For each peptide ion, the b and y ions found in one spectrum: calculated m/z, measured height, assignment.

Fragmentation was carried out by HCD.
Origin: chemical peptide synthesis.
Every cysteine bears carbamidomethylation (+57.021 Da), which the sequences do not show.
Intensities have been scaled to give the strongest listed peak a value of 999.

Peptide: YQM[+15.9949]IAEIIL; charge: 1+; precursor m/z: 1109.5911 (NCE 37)
292.129   999 <b2>
439.165   688 <b3>
552.249   116 <b4>
623.286   42 <b5>
752.328   28 <b6>

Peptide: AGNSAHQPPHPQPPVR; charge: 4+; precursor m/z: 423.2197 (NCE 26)
129.066   98 <b2>
175.119   55 <y1>
234.650   21 <y4++>
330.141   7 <b4>
347.206   266 <y6++>
371.240   22 <y3>
382.178   9 <b8++>
408.195   8 <b12+++>
415.735   69 <y7++>
430.567   89 <y11+++>
454.246   72 <y12+++>
468.293   418 <y4>
483.257   133 <y13+++>
499.234   35 <b10++>
512.788   357 <y9++>
521.271   289 <y14+++>
538.237   56 <b6>
540.278   999 <y15+++>
547.760   10 <b11++>
576.817   51 <y10++>
596.352   13 <y5>
611.789   13 <b12++>
645.347   133 <y11++>
666.295   13 <b7>
680.865   37 <y12++>
693.404   163 <y6>
724.381   24 <y13++>
1024.569   52 <y9>

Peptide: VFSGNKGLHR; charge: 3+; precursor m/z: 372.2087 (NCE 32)
156.593   83 <y2++>
175.119   999 <y1>
312.178   421 <y2>
391.225   90 <y7++>
425.262   51 <y3>
434.741   331 <y8++>
482.283   527 <y4>
508.275   61 <y9++>
610.378   159 <y5>
781.443   126 <y7>

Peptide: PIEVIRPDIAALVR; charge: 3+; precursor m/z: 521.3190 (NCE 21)
175.119   9 <y1>
211.144   256 <b2>
340.187   68 <b3>
354.724   28 <b6++>
387.271   6 <y3>
427.758   9 <y8++>
439.255   28 <b4>
458.309   8 <y4>
460.764   37 <b8++>
505.809   31 <y9++>
517.306   15 <b9++>
529.346   13 <y5>
552.339   10 <b5>
552.824   16 <b10++>
562.351   92 <y10++>
588.343   7 <b11++>
611.885   132 <y11++>
642.430   22 <y6>
644.885   7 <b12++>
676.406   999 <y12++>
732.948   168 <y13++>
854.509   16 <y8>

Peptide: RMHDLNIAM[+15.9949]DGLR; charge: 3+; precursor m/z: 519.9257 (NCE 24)
175.119   73 <y1>
270.621   236 <b4++>
304.147   59 <y5++>
327.163   202 <b5++>
339.666   152 <y6++>
345.224   114 <y3>
384.185   999 <b6++>
396.208   83 <y7++>
425.208   40 <b3>
440.727   523 <b7++>
453.229   44 <y8++>
460.251   146 <y4>
476.245   242 <b8++>
540.235   159 <b4>
549.763   88 <b9++>
607.276   405 <b10++>
607.287   405 <y5>
653.319   94 <b5>
678.324   832 <y6>
767.362   421 <b6>
791.408   164 <y7>
880.446   84 <b7>
905.451   170 <y8>
951.483   36 <b8>
1133.562   34 <y10>

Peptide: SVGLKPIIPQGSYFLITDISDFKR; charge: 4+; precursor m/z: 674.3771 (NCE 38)
175.119   434 <y1>
187.108   96 <b2>
244.129   127 <b3>
357.213   115 <b4>
450.282   308 <y3>
491.254   75 <y8++>
547.796   89 <y9++>
565.309   137 <y4>
652.341   470 <y5>
695.445   152 <b7>
765.425   447 <y6>
808.529   237 <b8>
880.452   518 <y7>
943.986   149 <y16++>
981.500   999 <y8>
1094.584   466 <y9>
1207.668   215 <y10>
1354.737   95 <y11>

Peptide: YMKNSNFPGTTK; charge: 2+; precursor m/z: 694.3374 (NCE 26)
147.113   71 <y1>
248.160   72 <y2>
295.111   103 <b2>
406.230   42 <y4>
423.206   62 <b3>
503.282   438 <y5>
537.249   141 <b4>
547.285   999 <y10++>
612.806   327 <y11++>
624.281   42 <b5>
650.351   125 <y6>
738.324   27 <b6>
764.394   78 <y7>
851.426   264 <y8>
885.392   186 <b7>
965.469   682 <y9>
982.445   15 <b8>
1093.564   368 <y10>
1140.514   22 <b10>
1241.562   16 <b11>

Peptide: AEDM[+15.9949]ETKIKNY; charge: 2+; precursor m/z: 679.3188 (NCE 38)
182.081   359 <y1>
201.087   999 <b2>
296.124   541 <y2>
316.114   966 <b3>
424.219   716 <y3>
463.149   173 <b4>
521.766   68 <y8++>
537.303   242 <y4>
588.782   73 <b10++>
592.192   113 <b5>
665.398   244 <y5>
693.240   141 <b6>
766.446   265 <y6>
821.335   55 <b7>
895.488   278 <y7>
934.419   198 <b8>
1042.524   52 <y8>
1062.514   49 <b9>
1157.551   75 <y9>

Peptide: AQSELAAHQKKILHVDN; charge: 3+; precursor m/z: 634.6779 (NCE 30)
133.061   66 <y1>
200.103   422 <b2>
248.088   47 <y2>
287.135   68 <b3>
347.156   21 <y3>
416.178   18 <b4>
484.215   93 <y4>
547.819   15 <y9++>
597.299   62 <y5>
616.349   62 <y10++>
651.867   79 <y11++>
687.386   135 <y12++>
710.383   26 <y6>
743.928   173 <y13++>
778.439   23 <b14++>
808.449   142 <y14++>
827.973   37 <b15++>
838.478   40 <y7>
851.965   999 <y15++>
885.487   19 <b16++>
915.995   11 <y16++>
966.573   17 <y8>
1094.632   20 <y9>
1231.691   13 <y10>

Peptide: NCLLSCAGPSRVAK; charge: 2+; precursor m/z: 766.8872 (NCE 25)
147.113   157 <y1>
218.150   124 <y2>
275.081   627 <b2>
317.218   49 <y3>
388.165   842 <b3>
473.319   52 <y4>
501.249   313 <b4>
573.308   82 <y11++>
588.281   67 <b5>
608.782   69 <b11++>
629.850   219 <y12++>
657.404   175 <y6>
658.316   108 <b12++>
693.834   143 <b13++>
709.866   284 <y13++>
714.426   331 <y7>
785.463   279 <y8>
819.349   42 <b7>
876.370   75 <b8>
945.493   313 <y9>
1032.526   999 <y10>
1145.609   542 <y11>
1216.556   77 <b11>
1258.694   281 <y12>
1315.625   138 <b12>
1386.662   107 <b13>